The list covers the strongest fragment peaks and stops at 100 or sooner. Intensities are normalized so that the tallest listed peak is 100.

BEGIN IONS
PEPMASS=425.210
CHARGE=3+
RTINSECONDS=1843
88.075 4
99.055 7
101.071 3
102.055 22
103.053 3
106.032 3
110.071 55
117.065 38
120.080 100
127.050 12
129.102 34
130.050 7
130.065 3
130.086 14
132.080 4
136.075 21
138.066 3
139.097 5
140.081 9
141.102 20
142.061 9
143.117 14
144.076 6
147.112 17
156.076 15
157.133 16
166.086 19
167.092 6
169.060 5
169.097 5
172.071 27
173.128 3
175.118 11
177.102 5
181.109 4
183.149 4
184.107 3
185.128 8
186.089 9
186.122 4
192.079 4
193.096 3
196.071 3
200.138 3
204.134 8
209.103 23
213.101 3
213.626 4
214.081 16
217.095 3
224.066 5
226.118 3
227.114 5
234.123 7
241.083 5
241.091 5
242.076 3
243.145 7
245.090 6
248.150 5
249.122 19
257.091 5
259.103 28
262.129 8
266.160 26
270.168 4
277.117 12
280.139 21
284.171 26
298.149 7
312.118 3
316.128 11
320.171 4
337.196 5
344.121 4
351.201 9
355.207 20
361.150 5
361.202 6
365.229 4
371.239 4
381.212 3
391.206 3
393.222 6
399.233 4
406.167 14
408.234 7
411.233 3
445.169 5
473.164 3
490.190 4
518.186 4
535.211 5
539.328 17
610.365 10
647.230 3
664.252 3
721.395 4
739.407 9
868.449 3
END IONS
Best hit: [Carbamidomethyl]-SNFEEALAAHK (confidence 75%); or none of these (confidence 25%)
Neutral mass: 1272.608 Da
Fragment annotation: 120.080 = F immonium, 110.071 = H immonium, 117.065 = a1, 129.102 = y1-18, 259.103 = b2, 266.160 = y2-18, 284.171 = y2, 102.055 = E immonium, 280.139 = AAH internal, 355.207 = y3, 147.112 = y1, 539.328 = y5, 406.167 = b3, 130.086 = y1-17, 610.365 = y6, 739.407 = y7, 408.234 = y4-18, 361.202 = y7-18^2, 393.222 = LAAH internal, 337.196 = y3-18, 535.211 = b4, 241.091 = b2-18, 721.395 = y7-18, 213.626 = y4^2, 270.168 = y5^2, 518.186 = b4-17, 242.076 = b2-17, 647.230 = b5-17, 868.449 = y8, 664.252 = b5

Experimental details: Experimental condition: genotype: wild type. Peptides were produced with trypsin as the protease. MS2 fragmentation method: HCD.